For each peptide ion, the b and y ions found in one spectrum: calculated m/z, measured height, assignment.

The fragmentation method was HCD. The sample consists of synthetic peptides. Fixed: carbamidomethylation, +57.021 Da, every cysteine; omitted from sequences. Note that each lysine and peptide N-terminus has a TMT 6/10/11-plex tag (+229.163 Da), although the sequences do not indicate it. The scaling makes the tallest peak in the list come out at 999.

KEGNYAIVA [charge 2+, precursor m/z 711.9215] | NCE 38
189.123[40] [y2]
444.271[110] [b4++]
525.803[410] [b5++]
561.321[999] [b6++]
587.428[10] [b1]
617.863[310] [b7++]
667.398[50] [b8++]
887.535[10] [b4]
1050.598[20] [b5]
1121.635[40] [b6]

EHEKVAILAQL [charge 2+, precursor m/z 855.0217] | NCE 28
260.160[70] [y2]
331.198[30] [y3]
359.213[90] [b1]
444.282[20] [y4]
496.272[30] [b2]
541.324[130] [b5++]
557.366[20] [y5]
576.843[400] [b6++]
625.314[50] [b3]
633.385[839] [b7++]
675.919[60] [y10++]
689.927[999] [b8++]
725.445[979] [b9++]
789.474[919] [b10++]
982.572[20] [b4]
1081.641[30] [b5]
1084.729[30] [y8]
1152.678[40] [b6]
1213.772[10] [y9]
1265.762[50] [b7]
1350.831[40] [y10]
1378.846[30] [b8]
1449.883[50] [b9]

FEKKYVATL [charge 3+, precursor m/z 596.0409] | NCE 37
132.102[363] [y1]
233.150[954] [y2]
304.187[91] [y3]
377.239[590] [b1]
432.273[318] [b3++]
462.292[999] [y6++]
506.281[590] [b2]
610.902[227] [b4++]
640.921[590] [y7++]
692.434[500] [b5++]
705.442[500] [y8++]
741.968[681] [b6++]
777.487[454] [b7++]
828.010[136] [b8++]
863.539[45] [b3]
923.576[136] [y6]

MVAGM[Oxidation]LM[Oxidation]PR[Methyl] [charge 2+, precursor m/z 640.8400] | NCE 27
189.135[220] [y1]
286.187[240] [y2]
361.211[999] [b1]
460.279[799] [b2]
531.316[370] [b3]
546.307[130] [y4]
588.338[190] [b4]
735.373[280] [b5]
750.364[210] [y6]
821.401[300] [y7]
848.457[230] [b6]
920.469[300] [y8]
995.493[619] [b7]

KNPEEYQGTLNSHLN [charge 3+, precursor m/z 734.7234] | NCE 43
133.061[90] [y1]
246.145[60] [y2]
294.218[70] [b1++]
351.239[310] [b2++]
383.204[80] [y3]
399.766[50] [b3++]
464.287[470] [b4++]
528.808[999] [b5++]
584.279[20] [y5]
587.428[180] [b1]
610.340[500] [b6++]
674.369[549] [b7++]
701.471[220] [b2]
702.880[609] [b8++]
753.404[380] [b9++]
809.946[60] [b10++]
866.967[70] [b11++]
910.483[10] [b12++]
927.566[60] [b4]
1056.609[120] [b5]
1219.672[50] [b6]
1347.731[20] [b7]

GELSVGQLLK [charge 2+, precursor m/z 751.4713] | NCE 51
287.192[360] [b1]
376.276[230] [y1]
416.234[999] [b2]
489.360[90] [y2]
529.318[390] [b3]
602.444[30] [y3]
616.350[490] [b4]
715.419[80] [b5]
772.440[120] [b6]
787.524[10] [y5]
900.499[50] [b7]